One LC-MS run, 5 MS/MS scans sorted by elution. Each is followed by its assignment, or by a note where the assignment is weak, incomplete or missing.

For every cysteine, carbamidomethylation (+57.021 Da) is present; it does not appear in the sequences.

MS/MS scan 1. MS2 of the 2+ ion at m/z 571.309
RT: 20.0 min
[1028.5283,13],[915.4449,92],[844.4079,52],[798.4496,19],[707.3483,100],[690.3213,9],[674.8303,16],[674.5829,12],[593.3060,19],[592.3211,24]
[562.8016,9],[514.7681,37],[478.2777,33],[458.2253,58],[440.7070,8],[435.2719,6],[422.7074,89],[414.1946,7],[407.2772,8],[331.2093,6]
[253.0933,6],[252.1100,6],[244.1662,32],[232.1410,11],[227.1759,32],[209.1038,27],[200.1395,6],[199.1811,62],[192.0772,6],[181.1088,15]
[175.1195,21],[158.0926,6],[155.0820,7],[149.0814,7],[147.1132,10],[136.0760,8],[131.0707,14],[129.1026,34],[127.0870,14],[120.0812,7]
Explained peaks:
- y6, 707.3483
- y8, 915.4449
- y7++, 422.7074
- a2, 199.1811
- y8++, 458.2253
- y7, 844.4079
- y9++, 514.7681
- y4, 478.2777
- b2, 227.1759
- internal-AH, 209.1038
- y1, 175.1195
- y5, 593.3060
- internal-AH-CO, 181.1088
- y9, 1028.5283
- y2, 232.1410
- y6-NH3, 690.3213
- parent-NH3++, 562.8016
- a4, 407.2772
- immonium F, 120.0812
- y7-NH3++, 414.1946
- b4, 435.2719
- y1-NH3, 158.0926
- internal-HN, 252.1100
- y3, 331.2093
Best match: ILAHNN[Deamidated]FVGR (0.60) or ILAHN[Deamidated]NFVGR (0.40)
These differ only in where the modification sits.
Measured neutral mass: 1140.603 Da

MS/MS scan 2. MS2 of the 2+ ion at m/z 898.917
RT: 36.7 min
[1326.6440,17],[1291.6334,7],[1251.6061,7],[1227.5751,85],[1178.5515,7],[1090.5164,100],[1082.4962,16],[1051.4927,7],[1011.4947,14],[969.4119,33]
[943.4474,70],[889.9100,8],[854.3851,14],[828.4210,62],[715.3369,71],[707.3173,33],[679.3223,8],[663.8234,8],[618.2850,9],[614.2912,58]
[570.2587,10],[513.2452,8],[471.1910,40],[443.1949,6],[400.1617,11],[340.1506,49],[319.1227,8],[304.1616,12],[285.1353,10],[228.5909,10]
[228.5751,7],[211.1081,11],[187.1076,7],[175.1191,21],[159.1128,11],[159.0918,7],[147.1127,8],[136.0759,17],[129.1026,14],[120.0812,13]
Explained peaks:
- y9, 1090.5164
- y10, 1227.5751
- y6, 715.3369
- y8, 943.4474
- y7, 828.4210
- y10++, 614.2912
- b3, 340.1506
- b4, 471.1910
- b8, 969.4119
- b6, 707.3173
- y1, 175.1191
- y11, 1326.6440
- b9, 1082.4962
- b7, 854.3851
- immonium F, 120.0812
- y2, 304.1616
- b2, 211.1081
- internal-HFD, 400.1617
- internal-HF, 285.1353
- b5, 570.2587
- y5, 618.2850
- parent-H2O++, 889.9100
- a6, 679.3223
- y11++, 663.8234
- internal-HFDL, 513.2452
- a4, 443.1949
Best match: IN[Ammonia-loss]EMVHFDLPGQEER (0.75) or none of these (0.25)
Measured neutral mass: 1795.819 Da

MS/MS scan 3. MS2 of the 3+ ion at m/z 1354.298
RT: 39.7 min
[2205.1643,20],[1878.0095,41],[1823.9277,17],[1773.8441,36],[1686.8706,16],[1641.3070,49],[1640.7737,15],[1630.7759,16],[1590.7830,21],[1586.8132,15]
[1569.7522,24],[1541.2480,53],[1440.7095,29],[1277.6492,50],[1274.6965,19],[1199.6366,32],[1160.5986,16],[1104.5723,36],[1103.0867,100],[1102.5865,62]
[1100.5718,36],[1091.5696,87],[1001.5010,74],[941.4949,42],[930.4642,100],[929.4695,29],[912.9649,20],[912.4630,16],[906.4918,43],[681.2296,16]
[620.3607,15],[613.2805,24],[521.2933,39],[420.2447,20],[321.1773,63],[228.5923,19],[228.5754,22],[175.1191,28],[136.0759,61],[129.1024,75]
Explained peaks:
- y8, 930.4642
- y21++ isotope, 1103.0867
- y9, 1001.5010
- y21++, 1102.5865
- immonium Y, 136.0759
- y28++, 1541.2480
- y30++, 1641.3070
- y10, 1100.5718
- y11, 1199.6366
- y1, 175.1191
- y29++, 1590.7830
- y17++ isotope, 912.9649
- y17, 1823.9277
- y16, 1686.8706
- b6, 681.2296
- y17++, 912.4630
Best match: DAYGNCVTVCN[Deamidated]MENLDPLGIHTGESIVVAPSQTLNDR (0.25) or DAYGNCVTVCNMEN[Deamidated]LDPLGIHTGESIVVAPSQTLNDR (0.20) or none of these (0.55)
These differ only in where the modification sits.
Measured neutral mass: 4059.872 Da

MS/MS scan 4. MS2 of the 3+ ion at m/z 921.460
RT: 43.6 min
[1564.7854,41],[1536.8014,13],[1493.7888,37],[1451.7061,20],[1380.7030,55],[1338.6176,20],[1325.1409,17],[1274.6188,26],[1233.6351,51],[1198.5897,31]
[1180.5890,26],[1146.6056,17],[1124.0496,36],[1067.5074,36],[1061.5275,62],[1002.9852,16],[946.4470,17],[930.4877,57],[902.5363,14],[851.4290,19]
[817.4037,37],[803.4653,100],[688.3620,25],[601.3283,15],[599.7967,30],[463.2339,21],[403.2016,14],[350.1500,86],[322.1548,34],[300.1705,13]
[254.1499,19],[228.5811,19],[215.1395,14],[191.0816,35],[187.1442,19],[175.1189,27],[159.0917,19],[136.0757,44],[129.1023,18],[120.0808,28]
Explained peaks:
- y9, 1061.5275
- y8, 930.4877
- b14, 1564.7854
- y7, 817.4037
- y19++, 1124.0496
- y18++, 1067.5074
- y10, 1198.5897
- y10++, 599.7967
- y1, 175.1189
- y20++, 1180.5890
- y22++, 1274.6188
- y6, 688.3620
- b13, 1451.7061
- b12, 1338.6176
- b15++, 851.4290
- b3-H2O, 254.1499
- a2, 187.1442
- y16++, 946.4470
- y23++, 1325.1409
- y17++, 1002.9852
- y5, 601.3283
- b4, 403.2016
- b2, 215.1395
- a14, 1536.8014
Best match: ITGMLLEIDNSELLHMLESPESLR with a sodium ion in place of a proton (+21.982 Da) (unlocalised) (0.90)
Measured neutral mass: 2761.358 Da

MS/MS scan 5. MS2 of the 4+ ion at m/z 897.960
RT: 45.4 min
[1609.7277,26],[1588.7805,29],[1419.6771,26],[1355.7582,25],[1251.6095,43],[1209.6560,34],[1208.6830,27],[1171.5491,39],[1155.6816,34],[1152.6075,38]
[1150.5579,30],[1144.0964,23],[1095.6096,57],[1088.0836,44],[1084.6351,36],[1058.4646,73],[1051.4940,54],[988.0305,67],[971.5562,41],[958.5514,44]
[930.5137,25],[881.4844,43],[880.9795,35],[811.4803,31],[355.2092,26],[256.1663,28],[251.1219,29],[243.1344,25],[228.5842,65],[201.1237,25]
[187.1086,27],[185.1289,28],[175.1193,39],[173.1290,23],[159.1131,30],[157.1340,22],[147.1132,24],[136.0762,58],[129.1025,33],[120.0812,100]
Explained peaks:
- immonium F, 120.0812
- b10, 1058.4646
- y16++, 988.0305
- immonium Y, 136.0762
- y9, 1095.6096
- y8, 958.5514
- y18++, 1088.0836
- y14++ isotope, 881.4844
- y1, 175.1193
- b11, 1171.5491
- y19++, 1152.6075
- y14++, 880.9795
- y7, 811.4803
- b3, 256.1663
- b2, 185.1289
- y10, 1208.6830
- y15++, 930.5137
- internal-EL, 243.1344
- internal-SL, 201.1237
- y11, 1355.7582
- y19-NH3++, 1144.0964
- internal-SL-CO, 173.1290
- a2, 157.1340
Best match: LAAASEQEEELLESLDVYELFLHFSSLHVLR picked at isotope +1 (0.98)
Cleavages seen: 15 of 30
Measured neutral mass: 3587.811 Da (M+1 peak)

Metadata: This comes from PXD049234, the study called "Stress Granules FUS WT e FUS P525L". Sample species: Homo sapiens. Recorded for this sample: material: stress granule immunoprecipitate; genotype: FUS P525L; treatment: anti-GFP pull-down (GFP-G3BP1); stress: sodium arsenite 0.5 mM. The peptides result from digestion with trypsin. Acquired on Orbitrap Exploris 480 with HCD.